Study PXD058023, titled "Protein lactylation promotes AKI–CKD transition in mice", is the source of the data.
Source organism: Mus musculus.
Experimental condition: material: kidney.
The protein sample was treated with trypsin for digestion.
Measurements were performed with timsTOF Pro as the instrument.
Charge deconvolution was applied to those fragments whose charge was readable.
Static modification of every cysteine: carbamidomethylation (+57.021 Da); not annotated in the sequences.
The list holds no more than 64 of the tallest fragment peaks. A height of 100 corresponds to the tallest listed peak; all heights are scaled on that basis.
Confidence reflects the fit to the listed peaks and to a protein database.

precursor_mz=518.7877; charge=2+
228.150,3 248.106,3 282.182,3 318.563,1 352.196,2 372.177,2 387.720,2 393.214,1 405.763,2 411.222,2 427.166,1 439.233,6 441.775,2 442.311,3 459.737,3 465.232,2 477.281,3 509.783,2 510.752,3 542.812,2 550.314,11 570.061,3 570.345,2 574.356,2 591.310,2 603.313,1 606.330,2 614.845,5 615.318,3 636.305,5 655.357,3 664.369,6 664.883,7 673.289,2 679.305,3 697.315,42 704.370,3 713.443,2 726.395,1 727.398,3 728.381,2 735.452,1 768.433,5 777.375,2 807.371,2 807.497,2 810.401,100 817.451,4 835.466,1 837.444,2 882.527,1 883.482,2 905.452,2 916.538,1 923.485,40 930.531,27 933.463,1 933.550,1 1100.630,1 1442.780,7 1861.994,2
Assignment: IIK(hib)EYER
Certainty: very low
Ions assigned:
mz,ion
810.40,y5
923.49,y6
570.35,b4
509.78,precursor-H2O²⁺